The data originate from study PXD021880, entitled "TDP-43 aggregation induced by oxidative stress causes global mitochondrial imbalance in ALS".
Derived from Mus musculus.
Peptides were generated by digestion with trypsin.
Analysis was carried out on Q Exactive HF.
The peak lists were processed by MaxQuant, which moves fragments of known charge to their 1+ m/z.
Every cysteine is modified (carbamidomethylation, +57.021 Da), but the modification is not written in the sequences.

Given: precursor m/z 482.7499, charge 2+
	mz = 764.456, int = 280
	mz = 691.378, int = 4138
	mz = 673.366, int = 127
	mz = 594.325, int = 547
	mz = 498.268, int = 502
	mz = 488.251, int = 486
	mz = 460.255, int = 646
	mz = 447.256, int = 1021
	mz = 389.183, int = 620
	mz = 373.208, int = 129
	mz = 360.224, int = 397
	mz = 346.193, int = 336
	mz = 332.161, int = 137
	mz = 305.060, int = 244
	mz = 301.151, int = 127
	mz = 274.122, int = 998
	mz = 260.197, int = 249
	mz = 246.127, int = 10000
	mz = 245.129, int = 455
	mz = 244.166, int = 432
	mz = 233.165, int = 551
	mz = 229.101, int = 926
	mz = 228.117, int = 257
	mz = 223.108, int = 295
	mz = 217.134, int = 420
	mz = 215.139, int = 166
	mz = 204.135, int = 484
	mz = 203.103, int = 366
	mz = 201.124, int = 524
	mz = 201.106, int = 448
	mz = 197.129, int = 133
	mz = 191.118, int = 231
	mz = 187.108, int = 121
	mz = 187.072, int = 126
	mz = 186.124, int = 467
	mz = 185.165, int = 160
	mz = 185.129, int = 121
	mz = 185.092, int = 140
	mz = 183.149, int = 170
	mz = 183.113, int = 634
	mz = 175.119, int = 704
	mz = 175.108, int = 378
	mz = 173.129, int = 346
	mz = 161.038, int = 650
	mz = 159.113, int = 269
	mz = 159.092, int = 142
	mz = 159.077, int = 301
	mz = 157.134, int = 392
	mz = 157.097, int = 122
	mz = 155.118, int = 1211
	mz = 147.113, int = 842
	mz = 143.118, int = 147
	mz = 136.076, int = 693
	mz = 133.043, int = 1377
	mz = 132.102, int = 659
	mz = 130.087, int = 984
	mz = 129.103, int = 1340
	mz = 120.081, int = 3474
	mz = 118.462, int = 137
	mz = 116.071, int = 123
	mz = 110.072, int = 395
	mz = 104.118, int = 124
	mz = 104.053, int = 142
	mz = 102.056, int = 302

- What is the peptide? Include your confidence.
  CLPFSGVGK (near certain, 99%)

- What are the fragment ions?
  120.081 (immonium F), 129.103 (y1-18), 130.087 (y1-17), 133.043 (a1), 147.113 (y1), 157.097 (internal GV), 186.124 (y2-18), 187.108 (y2-17), 204.135 (y2), 217.134 (internal PF-28), 245.129 (internal PF), 246.127 (a2), 274.122 (b2), 301.151 (internal SGVG), 332.161 (internal PFS), 346.193 (y7^2), 360.224 (y4), 389.183 (internal PFSG), 447.256 (y5), 488.251 (internal PFSGV), 594.325 (y6), 673.366 (y7-18), 691.378 (y7)